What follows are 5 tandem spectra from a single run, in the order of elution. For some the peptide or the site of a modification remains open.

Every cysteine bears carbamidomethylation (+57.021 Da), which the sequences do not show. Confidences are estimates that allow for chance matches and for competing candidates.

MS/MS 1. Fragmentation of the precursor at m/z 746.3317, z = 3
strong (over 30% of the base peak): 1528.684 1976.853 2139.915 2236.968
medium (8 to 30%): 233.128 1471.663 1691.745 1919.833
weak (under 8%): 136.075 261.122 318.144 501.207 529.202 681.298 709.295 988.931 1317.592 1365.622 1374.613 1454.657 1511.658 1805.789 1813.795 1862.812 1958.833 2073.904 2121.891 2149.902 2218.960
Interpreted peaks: imm. Y = 136.075; a2 = 233.128; b2 = 261.122; b3 = 318.144; b6-NH3 = 529.202; a7 = 681.298; b7 = 709.295; y22++ = 988.931; y14 = 1317.592; y15 = 1374.613; y16 = 1471.663; y17-NH3 = 1511.658; y17 = 1528.684; y18 = 1691.745; y19 = 1805.789; y20 = 1862.812; y21 = 1919.833; y22-H2O = 1958.833; y22 = 1976.853; y23-H2O = 2121.891; y23 = 2139.915; parent = 2236.968
Best hit: PYGGGNYGPGGSGGSGGYGGRSRY
Match probability: 90%
Elemental formula: C95H133N31O33
Intensity explained: 95%
Measured neutral mass: 2235.973 Da

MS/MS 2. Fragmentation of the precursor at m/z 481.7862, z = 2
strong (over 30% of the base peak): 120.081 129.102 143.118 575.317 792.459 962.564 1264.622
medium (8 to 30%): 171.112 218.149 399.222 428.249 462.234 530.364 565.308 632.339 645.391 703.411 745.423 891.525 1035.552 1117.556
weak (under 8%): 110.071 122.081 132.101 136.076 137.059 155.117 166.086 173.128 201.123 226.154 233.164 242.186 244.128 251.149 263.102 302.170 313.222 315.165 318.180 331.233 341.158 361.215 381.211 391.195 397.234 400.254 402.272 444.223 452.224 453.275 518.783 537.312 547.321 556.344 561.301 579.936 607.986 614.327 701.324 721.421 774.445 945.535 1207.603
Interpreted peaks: imm. F = 120.081; y1-H2O = 129.102; y2-NH3 = 201.123; y2 = 218.149; b2 = 242.186; b3 = 313.222; y3 = 331.233; a4 = 400.254; b4 = 428.249; a5 = 547.321; b5 = 575.317; b6-H2O = 614.327; b6 = 632.339; b7 = 745.423; parent = 962.564
Best hit: KLADFGLAK
Match probability: 45%
Lower-ranked matches: KIADFGLAK [45%]
Measured neutral mass: 961.558 Da

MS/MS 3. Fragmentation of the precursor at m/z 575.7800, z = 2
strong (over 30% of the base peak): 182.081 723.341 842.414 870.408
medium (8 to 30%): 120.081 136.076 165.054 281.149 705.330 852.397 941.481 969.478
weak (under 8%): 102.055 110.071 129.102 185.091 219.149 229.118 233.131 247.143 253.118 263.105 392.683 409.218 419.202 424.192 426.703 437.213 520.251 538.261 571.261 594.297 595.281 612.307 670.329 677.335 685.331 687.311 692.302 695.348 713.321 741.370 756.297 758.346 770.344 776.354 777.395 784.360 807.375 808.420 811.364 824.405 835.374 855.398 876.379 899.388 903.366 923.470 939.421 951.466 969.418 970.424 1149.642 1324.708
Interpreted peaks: a1 = 102.055; imm. H = 110.071; imm. F = 120.081; imm. Y = 136.076; y1 = 182.081; internal-FV-CO = 219.149; internal-FV = 247.143; y2 = 281.149; a4 = 409.218; b4-H2O = 419.202; internal-HTGQ = 424.192; b8-H2O++ = 426.703; b4 = 437.213; b5-H2O = 520.251; b5 = 538.261; b6 = 595.281; a7 = 695.348; b7-H2O = 705.330; b7 = 723.341; a8 = 842.414; b8-H2O = 852.397; b8 = 870.408; a9 = 941.481; b9-H2O = 951.466; b9 = 969.478
Best hit: EGIHTGQFVY
Match probability: 98%
Elemental formula: C53H75N13O16
Intensity explained: 78%
Measured neutral mass: 1149.545 Da

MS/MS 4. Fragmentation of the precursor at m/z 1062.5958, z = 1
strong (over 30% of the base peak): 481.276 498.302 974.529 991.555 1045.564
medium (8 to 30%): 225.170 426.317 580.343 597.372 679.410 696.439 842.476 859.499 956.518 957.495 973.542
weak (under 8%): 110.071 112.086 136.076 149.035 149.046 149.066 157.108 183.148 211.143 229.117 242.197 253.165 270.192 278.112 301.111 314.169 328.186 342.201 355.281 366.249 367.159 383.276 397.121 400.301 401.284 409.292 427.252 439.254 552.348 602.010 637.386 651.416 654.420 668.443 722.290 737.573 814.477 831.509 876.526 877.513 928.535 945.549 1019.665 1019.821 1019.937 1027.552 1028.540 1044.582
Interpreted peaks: imm. R-NH3 = 112.086; imm. Y = 136.076; internal-ID = 229.117; a2 = 242.197; b2 = 270.192; internal-YN = 278.112; internal-DVV = 314.169; internal-IDV = 328.186; internal-IID = 342.201; a3 = 355.281; y3 = 367.159; b3 = 383.276; internal-IDVV = 427.252; b4-NH3 = 481.276; b4 = 498.302; b5-NH3 = 580.343; b5 = 597.372; a6 = 668.443; b6-NH3 = 679.410; b6 = 696.439; a7 = 831.509; b7-NH3 = 842.476; b7 = 859.499; a8 = 945.549; b8-NH3 = 956.518; b8 = 973.542; parent-H2O = 1044.582; parent-NH3 = 1045.564
Best hit: RIIDVVYNA
Match probability: 99%
Elemental formula: C48H79N13O14
Intensity explained: 66%
Measured neutral mass: 1061.589 Da

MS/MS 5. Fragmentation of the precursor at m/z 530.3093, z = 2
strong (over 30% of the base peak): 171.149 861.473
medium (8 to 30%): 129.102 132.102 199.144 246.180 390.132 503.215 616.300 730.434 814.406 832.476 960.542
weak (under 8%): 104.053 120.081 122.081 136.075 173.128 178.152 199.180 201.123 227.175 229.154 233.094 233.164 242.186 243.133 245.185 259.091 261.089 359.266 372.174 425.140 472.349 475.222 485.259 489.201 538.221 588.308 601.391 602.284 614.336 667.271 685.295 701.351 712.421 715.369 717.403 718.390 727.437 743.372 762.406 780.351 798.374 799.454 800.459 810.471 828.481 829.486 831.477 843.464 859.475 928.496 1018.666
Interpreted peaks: imm. M = 104.053; a2 = 171.149; b2 = 199.144; internal-LL-CO = 199.180; internal-LL = 227.175; y2-NH3 = 229.154; internal-ME-CO = 233.094; internal-LK = 242.186; internal-EL = 243.133; y2 = 246.180; internal-EE = 259.091; internal-ME = 261.089; y3 = 359.266; internal-EEL = 372.174; internal-MEE = 390.132; y4 = 472.349; internal-EELL = 485.259; internal-VMEE = 489.201; internal-MEEL = 503.215; y5 = 601.391; b6 = 701.351; y6-H2O = 712.421; y6 = 730.434; y7-H2O = 843.464; y7 = 861.473; y8 = 960.542
Best hit: VVMEELLKV
Match probability: 99%
Elemental formula: C48H86N10O14S
Intensity explained: 68%
Measured neutral mass: 1058.604 Da

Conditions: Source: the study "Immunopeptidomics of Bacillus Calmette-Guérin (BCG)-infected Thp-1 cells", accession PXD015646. Sample conditions: organism: Homo sapiens infected with Mycobacterium bovis BCG; strain: THP-1; material: macrophage-like cells (PMA-differentiated); treatment: infection with BCG-GFP; extract: HLA class I-bound peptides (W6/32 immunoprecipitation); fraction: pooled odd HPLC fractions. The peptides were measured without protease digestion. Instrument used: Orbitrap Fusion Lumos.